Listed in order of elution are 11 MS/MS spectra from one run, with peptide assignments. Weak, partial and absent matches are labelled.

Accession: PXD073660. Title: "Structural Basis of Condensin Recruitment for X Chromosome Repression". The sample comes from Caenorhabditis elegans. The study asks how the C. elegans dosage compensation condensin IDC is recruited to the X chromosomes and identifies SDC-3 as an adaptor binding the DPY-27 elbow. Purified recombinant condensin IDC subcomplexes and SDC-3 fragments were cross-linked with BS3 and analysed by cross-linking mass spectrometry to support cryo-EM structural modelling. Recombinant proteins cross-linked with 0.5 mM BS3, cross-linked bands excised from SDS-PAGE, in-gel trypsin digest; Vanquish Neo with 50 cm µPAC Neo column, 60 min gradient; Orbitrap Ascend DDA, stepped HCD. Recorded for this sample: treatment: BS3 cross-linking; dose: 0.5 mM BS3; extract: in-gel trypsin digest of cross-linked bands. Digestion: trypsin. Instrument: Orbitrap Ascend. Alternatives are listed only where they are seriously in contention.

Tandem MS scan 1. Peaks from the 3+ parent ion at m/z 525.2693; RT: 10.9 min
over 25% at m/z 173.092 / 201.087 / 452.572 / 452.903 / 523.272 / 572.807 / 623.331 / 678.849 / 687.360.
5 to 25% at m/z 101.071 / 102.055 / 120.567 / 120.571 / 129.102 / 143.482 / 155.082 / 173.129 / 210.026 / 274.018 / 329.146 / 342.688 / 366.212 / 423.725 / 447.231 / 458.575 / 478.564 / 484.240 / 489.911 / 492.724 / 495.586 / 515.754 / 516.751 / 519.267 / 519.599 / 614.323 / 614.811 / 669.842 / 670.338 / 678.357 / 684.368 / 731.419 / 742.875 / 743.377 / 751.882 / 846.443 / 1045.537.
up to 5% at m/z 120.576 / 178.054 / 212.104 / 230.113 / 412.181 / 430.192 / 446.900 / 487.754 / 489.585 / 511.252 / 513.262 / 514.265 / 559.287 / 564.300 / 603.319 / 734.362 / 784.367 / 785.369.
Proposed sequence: AEQTVAQN[+0.9840]KNRGEK
Estimated confidence: almost certain
Alternatives: none
Fragment matches:
101.071,Imm-Q
102.055,Imm-E
129.102,y1-18
173.092,a2
201.087,b2
212.104,internal QT-18
230.113,internal QT
329.146,b3
366.212,y6^2
412.181,b4-18
423.725,y7^2
430.192,b4
458.575,y12^3
487.754,y8^2
511.252,b5-18
514.265,y9-18^2
519.267,precursor-18^3
519.599,precursor-18^3 iso1
523.272,y9^2
572.807,y10^2
603.319,y5
614.323,y11-18^2
623.331,y11^2
678.357,y12-18^2
678.849,y12-17^2
687.360,y12^2
731.419,y6
742.875,y13-18^2
743.377,y13-18^2 iso1
751.882,y13^2
846.443,y7
1045.537,y9

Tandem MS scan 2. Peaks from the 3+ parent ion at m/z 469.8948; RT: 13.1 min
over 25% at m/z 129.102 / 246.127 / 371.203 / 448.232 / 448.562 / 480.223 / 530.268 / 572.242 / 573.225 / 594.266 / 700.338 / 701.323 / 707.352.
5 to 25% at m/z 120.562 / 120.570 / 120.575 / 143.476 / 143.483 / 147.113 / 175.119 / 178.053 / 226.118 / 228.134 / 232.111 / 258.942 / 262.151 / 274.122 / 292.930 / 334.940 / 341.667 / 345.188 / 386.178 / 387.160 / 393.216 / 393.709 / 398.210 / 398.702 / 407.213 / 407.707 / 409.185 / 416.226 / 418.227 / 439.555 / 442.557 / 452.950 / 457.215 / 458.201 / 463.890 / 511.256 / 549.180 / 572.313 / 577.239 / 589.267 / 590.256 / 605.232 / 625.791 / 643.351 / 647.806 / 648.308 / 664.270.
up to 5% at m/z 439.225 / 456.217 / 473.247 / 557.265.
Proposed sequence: RN[+0.9840]DADKINAM[+15.9949]SR
Estimated confidence: more likely than not
Alternatives: RNDADKINAM[+15.9949]SR as its M+1 isotope [less likely]
Fragment matches (best match):
175.119,y1
262.151,y2
345.188,y3-64
387.160,b3
398.702,b7-18^2
407.707,b7^2
409.185,y3
416.226,y4-64
418.227,y7^2
448.562,precursor-64^3
456.217,b8-17^2
458.201,b4
463.890,precursor-18^3
480.223,y4
511.256,y9^2
530.268,y5-64
573.225,b5
577.239,y5-17
594.266,y5
643.351,y6-64
701.323,b6
707.352,y6

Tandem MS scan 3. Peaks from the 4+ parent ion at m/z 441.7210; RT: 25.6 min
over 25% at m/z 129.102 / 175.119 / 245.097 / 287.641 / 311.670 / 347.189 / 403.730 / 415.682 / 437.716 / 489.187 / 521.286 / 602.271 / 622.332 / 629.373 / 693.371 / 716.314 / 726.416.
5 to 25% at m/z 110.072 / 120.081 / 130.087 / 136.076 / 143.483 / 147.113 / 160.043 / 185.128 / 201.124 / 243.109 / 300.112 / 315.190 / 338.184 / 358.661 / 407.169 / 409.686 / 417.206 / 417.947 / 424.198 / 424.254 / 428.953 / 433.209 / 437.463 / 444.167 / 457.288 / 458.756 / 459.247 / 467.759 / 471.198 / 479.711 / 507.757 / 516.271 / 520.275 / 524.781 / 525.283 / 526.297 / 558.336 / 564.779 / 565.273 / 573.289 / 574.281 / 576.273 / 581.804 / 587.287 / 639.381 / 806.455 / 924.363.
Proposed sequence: [+57.0215]-C[+57.0215]RDLNNQLATAM[+15.9949]RK
Estimated confidence: about even
Alternatives: C[+57.0215]RD[+57.0215]LNNQLATAM[+15.9949]RK [less likely]
Same sequence; the site is what is uncertain.
Fragment matches (best match):
129.102,y1-18
130.087,y1-17
147.113,y1
185.128,internal LA
243.109,internal NQ
245.097,b3^2
311.670,y5^2
315.190,y6-64^2
338.184,y6-18^2
347.189,y6^2
358.661,b5^2
403.730,y7^2
407.169,b6-17^2
415.682,b6^2
437.463,precursor-17^4
437.716,precursor-17^4 iso1
457.288,y4-64
458.756,y8-18^2
459.247,y8-17^2
467.759,y8^2
471.198,b7-17^2
479.711,b7^2
489.187,b3
516.271,y13^3
521.286,y4
524.781,y9^2
525.283,y9^2 iso1
558.336,y5-64
573.289,y10-17^2
581.804,y10^2
602.271,b4
622.332,y5
629.373,y6-64
693.371,y6
716.314,b5
806.455,y7

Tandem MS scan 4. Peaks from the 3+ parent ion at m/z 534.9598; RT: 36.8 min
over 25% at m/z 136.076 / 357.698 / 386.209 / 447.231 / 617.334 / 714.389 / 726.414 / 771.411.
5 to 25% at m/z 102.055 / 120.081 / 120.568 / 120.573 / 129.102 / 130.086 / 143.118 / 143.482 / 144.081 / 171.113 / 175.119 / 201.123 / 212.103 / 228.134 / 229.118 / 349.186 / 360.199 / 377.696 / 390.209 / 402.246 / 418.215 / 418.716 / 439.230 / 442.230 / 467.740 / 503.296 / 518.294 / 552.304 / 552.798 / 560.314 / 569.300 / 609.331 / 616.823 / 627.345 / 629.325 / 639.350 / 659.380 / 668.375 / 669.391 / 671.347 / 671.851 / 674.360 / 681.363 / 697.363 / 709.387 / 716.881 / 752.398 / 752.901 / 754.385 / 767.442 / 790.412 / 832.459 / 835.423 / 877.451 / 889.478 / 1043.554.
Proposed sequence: VK[+57.0215]NLDVYPNISQR
Estimated confidence: about even
Alternatives: VKNLD[+57.0215]VYPNISQR [less likely]
Same sequence; the site is what is uncertain.
Fragment matches (best match):
136.076,Imm-Y
175.119,y1
201.123,internal IS
212.103,internal PN
228.134,internal NL
229.118,internal LD
349.186,y6-17^2
357.698,y6^2
390.209,y3
439.230,y7^2
442.230,internal NLDV
503.296,y4
609.331,b5-18
617.334,y5
627.345,b5
697.363,y6-17
709.387,b6-17
714.389,y6
726.414,b6
752.398,y12^2
752.901,y12^2 iso1
877.451,y7
889.478,b7

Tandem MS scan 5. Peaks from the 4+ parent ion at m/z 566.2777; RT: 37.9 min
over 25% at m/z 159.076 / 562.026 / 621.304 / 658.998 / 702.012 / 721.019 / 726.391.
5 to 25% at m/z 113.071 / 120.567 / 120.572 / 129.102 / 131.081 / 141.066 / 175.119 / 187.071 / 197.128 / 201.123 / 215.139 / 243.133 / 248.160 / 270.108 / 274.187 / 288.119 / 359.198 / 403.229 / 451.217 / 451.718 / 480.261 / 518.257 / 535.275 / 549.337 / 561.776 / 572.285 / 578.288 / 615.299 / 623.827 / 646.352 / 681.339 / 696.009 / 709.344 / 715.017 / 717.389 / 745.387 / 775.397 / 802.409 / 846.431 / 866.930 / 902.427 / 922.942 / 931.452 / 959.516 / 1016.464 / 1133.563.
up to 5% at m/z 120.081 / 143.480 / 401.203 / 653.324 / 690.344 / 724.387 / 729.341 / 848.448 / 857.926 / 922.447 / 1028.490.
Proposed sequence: not identified

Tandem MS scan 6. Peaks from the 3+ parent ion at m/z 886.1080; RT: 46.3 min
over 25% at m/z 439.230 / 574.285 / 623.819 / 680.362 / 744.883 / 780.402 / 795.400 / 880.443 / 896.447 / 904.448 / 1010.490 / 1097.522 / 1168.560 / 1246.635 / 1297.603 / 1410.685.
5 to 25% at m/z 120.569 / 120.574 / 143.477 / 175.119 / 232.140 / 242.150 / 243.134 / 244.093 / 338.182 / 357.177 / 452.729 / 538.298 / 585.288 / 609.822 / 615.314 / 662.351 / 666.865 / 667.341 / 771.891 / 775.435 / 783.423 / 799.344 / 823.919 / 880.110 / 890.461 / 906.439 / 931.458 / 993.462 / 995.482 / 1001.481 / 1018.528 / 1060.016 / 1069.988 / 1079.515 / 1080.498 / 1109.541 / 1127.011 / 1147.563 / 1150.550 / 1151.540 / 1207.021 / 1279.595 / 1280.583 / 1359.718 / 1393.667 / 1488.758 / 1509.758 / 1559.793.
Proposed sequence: [+26.0157]-SKKYELDQEVIEASNTQEVTYR
Estimated confidence: highly likely
Alternatives: none
Fragment matches:
175.119,y1
242.150,b2
243.134,internal EL
244.093,internal DQ
338.182,y2
357.177,internal LDQ
439.230,y3
538.298,y4
574.285,b9^2
623.819,b10^2
662.351,b5
667.341,y5
680.362,b11^2
744.883,b12^2
771.891,b13-17^2
775.435,b6
780.402,b13^2
795.400,y6
823.919,b14^2
880.110,precursor-18^3
880.443,precursor-18^3 iso1
890.461,b7
896.447,y7
931.458,b16^2
993.462,y8-17
1010.490,y8
1018.528,b8
1060.016,b18^2
1079.515,y9-18
1080.498,y9-17
1097.522,y9
1109.541,b19^2
1147.563,b9
1150.550,y10-18
1151.540,y10-17
1168.560,y10
1246.635,b10
1279.595,y11-18
1280.583,y11-17
1297.603,y11
1359.718,b11
1393.667,y12-17
1410.685,y12
1488.758,b12
1509.758,y13
1559.793,b13

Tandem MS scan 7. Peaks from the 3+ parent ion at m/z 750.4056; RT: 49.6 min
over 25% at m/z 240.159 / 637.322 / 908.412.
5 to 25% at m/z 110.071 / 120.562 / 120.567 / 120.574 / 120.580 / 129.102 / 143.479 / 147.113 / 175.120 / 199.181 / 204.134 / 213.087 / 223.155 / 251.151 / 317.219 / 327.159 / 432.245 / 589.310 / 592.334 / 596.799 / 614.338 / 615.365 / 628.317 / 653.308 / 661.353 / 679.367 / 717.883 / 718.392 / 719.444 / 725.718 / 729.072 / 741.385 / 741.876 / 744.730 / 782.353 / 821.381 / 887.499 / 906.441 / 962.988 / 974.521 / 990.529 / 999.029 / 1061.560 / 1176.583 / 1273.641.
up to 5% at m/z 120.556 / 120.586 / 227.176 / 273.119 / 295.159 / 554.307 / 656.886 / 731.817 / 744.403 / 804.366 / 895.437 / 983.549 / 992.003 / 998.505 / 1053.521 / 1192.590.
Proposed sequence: unidentified

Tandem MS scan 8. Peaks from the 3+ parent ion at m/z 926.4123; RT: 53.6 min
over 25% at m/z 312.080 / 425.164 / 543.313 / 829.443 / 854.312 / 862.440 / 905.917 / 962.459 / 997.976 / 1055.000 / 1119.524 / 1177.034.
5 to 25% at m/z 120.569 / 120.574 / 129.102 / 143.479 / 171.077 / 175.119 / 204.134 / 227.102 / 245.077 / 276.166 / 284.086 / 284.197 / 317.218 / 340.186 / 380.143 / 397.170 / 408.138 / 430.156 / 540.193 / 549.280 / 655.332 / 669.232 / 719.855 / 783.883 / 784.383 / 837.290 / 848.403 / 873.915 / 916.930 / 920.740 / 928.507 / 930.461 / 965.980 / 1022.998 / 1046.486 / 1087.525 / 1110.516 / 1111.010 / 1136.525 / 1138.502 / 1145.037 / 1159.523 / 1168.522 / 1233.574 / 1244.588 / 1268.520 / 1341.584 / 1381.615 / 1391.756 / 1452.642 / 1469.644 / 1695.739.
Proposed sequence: [+43.0058]-DMPVENYDKYEVLTDNC[+57.0215]VC[+57.0215]ITR
Estimated confidence: less likely
Alternatives: DMPVENYDK[+43.0058]YEVLTDNC[+57.0215]VC[+57.0215]ITR [less likely]
Same sequence; the site is what is uncertain.
Fragment matches (best match):
175.119,y1
276.166,y2
549.280,y4
920.740,precursor-17^3
1138.502,y9
1233.574,y10-18
1244.588,y20^2

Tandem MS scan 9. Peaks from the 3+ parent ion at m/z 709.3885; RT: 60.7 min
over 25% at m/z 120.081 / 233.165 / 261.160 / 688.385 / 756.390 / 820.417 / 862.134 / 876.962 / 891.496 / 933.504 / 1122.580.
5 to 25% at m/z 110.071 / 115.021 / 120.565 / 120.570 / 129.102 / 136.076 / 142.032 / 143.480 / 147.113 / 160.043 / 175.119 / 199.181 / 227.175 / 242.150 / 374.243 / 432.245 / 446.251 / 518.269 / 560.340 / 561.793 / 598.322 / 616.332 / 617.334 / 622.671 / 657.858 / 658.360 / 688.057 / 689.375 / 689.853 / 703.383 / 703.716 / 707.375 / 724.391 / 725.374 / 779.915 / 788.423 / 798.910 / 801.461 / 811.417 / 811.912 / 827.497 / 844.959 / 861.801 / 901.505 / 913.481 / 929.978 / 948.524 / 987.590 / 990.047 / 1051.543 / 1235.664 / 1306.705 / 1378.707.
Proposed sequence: FLILQGEVEAIALM[+15.9949]KPTSK + a sodium ion in place of a proton (+21.982 Da) (site open)
Estimated confidence: highly likely
Alternatives: none
Fragment matches:
120.081,Imm-F
129.102,y1-18
147.113,y1
199.181,internal LI-28
227.175,internal LI
233.165,a2
242.150,internal LQ
261.160,b2
374.243,b3
432.245,y4
446.251,y8^2
560.340,y5
622.671,y17^3
688.057,precursor-64^3
688.385,precursor-64^3 iso1
703.383,precursor-18^3
703.716,precursor-17^3
707.375,y6
724.391,y14-64^2
756.390,y14^2
788.423,y15-64^2
811.417,y15-18^2
811.912,y15-17^2
820.417,y15^2
827.497,y8-64
844.959,y16-64^2
876.962,y16^2
891.496,y8
901.505,y17-64^2
933.504,y17^2
990.047,y18^2
1051.543,b9
1122.580,b10
1235.664,b11
1306.705,b12

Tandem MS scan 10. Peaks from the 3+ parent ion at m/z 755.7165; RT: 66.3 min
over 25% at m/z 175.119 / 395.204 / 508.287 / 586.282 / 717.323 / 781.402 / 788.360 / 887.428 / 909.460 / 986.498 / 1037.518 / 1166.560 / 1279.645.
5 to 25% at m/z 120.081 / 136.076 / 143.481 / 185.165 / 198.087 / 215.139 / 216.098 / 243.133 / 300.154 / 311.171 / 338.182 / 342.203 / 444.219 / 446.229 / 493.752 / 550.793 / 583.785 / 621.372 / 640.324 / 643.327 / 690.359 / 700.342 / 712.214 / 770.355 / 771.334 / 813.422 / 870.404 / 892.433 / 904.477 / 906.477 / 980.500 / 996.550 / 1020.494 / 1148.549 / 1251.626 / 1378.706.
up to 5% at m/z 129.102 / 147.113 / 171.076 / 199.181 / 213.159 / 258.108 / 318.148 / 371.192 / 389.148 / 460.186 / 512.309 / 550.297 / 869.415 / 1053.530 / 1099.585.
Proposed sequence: no confident match

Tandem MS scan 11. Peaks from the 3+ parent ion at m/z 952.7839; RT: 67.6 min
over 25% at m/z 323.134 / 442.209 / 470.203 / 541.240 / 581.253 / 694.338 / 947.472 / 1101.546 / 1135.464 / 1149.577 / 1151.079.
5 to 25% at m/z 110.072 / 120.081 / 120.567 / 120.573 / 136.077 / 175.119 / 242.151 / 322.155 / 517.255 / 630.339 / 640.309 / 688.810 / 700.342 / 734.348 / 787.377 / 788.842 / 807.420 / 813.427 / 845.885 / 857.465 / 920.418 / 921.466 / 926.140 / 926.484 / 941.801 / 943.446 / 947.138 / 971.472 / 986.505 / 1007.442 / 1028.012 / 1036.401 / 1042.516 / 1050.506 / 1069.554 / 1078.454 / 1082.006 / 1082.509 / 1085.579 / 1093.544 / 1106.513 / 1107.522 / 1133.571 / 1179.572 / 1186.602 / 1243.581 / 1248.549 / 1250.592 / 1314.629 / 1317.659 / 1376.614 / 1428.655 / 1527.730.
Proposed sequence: ADYEDH[+57.0215]TFVLQMSIVENIIC[+57.0215]VM[+15.9949]R
Estimated confidence: less likely
Alternatives: ADYED[+57.0215]HTFVLQMSIVENIIC[+57.0215]VM[+15.9949]R [less likely]; AD[+57.0215]YEDHTFVLQMSIVENIIC[+57.0215]VM[+15.9949]R [less likely]; ADYE[+57.0215]DHTFVLQMSIVENIIC[+57.0215]VM[+15.9949]R [less likely]
Same sequence; the site is what is uncertain.
Fragment matches (best match):
110.072,Imm-H
120.081,Imm-F
136.077,Imm-Y
175.119,y1
322.155,y2
517.255,y4-64
581.253,y4
630.339,y5-64
688.810,b11^2
694.338,y5
788.842,b13-18^2
807.420,y6
857.465,y7-64
921.466,y7
986.505,y8-64
1036.401,b8
1050.506,y8
1082.006,b18^2
1082.509,b18^2 iso1
1085.579,y9-64
1135.464,b9
1149.577,y9
1248.549,b10
1376.614,b11